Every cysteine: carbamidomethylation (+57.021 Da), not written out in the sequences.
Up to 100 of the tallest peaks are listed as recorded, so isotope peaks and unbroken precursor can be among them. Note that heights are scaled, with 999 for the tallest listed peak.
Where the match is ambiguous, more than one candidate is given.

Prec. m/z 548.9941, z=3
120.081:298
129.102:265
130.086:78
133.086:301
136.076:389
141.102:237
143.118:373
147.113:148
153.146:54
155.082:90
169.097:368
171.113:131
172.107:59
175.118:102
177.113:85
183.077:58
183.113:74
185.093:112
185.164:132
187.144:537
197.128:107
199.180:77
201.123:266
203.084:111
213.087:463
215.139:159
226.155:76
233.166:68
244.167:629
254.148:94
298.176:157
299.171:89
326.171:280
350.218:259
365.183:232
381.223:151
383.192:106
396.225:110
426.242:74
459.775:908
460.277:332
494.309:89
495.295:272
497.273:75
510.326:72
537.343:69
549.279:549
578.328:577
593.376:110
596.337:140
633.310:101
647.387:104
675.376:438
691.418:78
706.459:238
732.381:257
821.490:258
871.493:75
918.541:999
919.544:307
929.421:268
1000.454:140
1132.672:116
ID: QAVTITLPDLVLHPK
Assignment confidence: 99%
PTMs: none; Molecular formula: C76H129N19O21; Theoretical neutral mass: 1643.9610 Da; Backbone bonds with an ion: 10 of 14; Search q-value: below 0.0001; Protein: Death domain-containing protein (TRIADDRAFT_24276, B3RVS2); Position in protein: 256-270; Observed mass: 1643.960 Da; Order not shown by the fragments: Q1-V3, T4-I5, T6-L7
Explained peaks: y8 (918.54) | y8++ (459.78) | y2 (244.17) | y8++ 13C (460.28) | y8 13C (919.54) | int. LPD (326.17) | b5-H2O (495.30) | y1-H2O (129.10) | int. VLH (350.22) | y7 (821.49) | y6 (706.46) | y3 (381.22) | y1 (147.11) | b6-H2O (596.34) | y10 (1132.67) | y5 (593.38) | b4-NH3 (383.19) | y4 (494.31) | b3 (299.17) | y1-NH3 (130.09) | y2-H2O (226.16) | a2 (172.11) | b2-NH3 (183.08)

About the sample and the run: The biological source of the sample is Trichoplax sp. H2. The sample: material: whole animals. Protease for the digest: trypsin. Spectra were acquired by HCD fragmentation; the instrument was Q Exactive.